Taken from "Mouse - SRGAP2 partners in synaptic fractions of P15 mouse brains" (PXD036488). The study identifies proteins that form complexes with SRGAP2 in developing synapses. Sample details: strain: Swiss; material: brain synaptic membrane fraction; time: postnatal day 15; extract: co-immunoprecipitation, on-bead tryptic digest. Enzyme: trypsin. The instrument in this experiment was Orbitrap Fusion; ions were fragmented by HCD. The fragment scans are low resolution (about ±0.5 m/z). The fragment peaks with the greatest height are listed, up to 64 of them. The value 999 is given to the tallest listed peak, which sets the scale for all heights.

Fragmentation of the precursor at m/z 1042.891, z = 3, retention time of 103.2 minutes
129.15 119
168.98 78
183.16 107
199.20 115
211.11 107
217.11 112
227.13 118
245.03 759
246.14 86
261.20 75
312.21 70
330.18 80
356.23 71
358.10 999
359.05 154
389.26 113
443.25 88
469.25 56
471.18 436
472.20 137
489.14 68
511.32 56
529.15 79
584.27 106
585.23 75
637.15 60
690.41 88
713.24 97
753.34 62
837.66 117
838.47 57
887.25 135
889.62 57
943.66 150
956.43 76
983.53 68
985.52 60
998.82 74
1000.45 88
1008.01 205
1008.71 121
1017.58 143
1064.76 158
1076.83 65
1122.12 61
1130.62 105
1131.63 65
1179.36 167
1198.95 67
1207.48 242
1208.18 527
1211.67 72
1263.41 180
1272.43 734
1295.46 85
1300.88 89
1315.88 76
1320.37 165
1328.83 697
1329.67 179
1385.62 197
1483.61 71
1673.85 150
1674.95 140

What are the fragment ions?
a2 at 217.11; b2 at 245.03; y2 at 261.20; a3 at 330.18; b3 at 358.10; b3 M+1 at 359.05; y3 at 389.26; b4 at 471.18; b4 M+1 at 472.20; b5 at 584.27; y6 at 690.41; b6 at 713.24; b7-17 at 753.34; y16^2 at 837.66; y17^2 at 887.25; y8 at 889.62; y18^2 at 943.66; y9-17 at 1000.45; y19^2 at 1008.01; y9 at 1017.58; y20^2 at 1064.76; y21^2 at 1122.12; y10 at 1130.62; y10 M+1 at 1131.63; y22^2 at 1179.36; y23^2 at 1207.48; y24^2 at 1272.43; b25^2 or y25-17^2 at 1320.37; y25^2 at 1328.83; y13 or y26^2 at 1385.62; y16 at 1673.85; y16 M+1 at 1674.95

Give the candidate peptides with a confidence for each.
DELILEGNDIELVSNSAALIQQATTVKNK [99%]

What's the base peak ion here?
At m/z 358.10 the ion is b3, which denotes the first 3 residues (DEL), charge 1+.

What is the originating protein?
Large ribosomal subunit protein uL6 (Rpl9, P51410), residues 142 to 170 (other genes whose proteins hold it: 1).

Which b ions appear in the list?
b2, b3, b4, b5 and b6.